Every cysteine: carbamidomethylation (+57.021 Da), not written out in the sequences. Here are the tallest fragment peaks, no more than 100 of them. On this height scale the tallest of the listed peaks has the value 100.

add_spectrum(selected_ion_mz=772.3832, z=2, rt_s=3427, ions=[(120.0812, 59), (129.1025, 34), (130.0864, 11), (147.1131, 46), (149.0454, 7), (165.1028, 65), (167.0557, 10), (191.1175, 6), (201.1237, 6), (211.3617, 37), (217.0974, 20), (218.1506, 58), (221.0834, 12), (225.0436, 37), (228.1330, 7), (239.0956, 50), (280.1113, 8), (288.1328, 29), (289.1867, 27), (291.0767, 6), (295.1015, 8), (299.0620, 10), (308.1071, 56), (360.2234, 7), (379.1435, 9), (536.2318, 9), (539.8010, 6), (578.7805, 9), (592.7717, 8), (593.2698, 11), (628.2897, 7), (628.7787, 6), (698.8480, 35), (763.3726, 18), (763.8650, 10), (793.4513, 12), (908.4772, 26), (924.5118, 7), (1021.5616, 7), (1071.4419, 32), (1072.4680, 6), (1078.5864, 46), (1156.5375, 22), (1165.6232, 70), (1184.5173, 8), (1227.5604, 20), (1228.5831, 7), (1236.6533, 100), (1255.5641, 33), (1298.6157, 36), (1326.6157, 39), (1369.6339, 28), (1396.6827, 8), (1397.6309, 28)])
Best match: FCASGLDAINLAAAK + a sodium ion in place of a proton (+21.982 Da) (site open), probability 90%
Organism: Brucella abortus
What each peak is: 120.08 (imm(F)), 129.10 (y1-H2O), 130.09 (y1-NH3), 147.11 (y1), 201.12 (y2-NH3), 218.15 (y2), 228.13 (IN internal), 280.11 (a2), 289.19 (y3), 308.11 (b2), 360.22 (y4), 379.14 (b3), 539.80 (y11++), 698.85 (y14++), 763.37 (precursor-H2O++), 763.87 (precursor-NH3++), 908.48 (y9), 1021.56 (y10), 1071.44 (b10), 1078.59 (y11), 1156.54 (a11), 1165.62 (y12), 1184.52 (b11), 1236.65 (y13), 1255.56 (b12), 1298.62 (a13), 1326.62 (b13), 1396.68 (y14), 1397.63 (b14)

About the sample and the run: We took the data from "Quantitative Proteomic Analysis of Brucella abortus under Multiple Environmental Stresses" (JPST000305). Taxonomy: Brucella abortus. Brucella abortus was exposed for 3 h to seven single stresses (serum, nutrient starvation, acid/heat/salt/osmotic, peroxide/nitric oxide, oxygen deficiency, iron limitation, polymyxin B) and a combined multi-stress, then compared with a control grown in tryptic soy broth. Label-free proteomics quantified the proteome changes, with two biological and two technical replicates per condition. The sample: strain: 104-M; material: cells. Proteolysis was carried out with trypsin. Instrument: Q Exactive.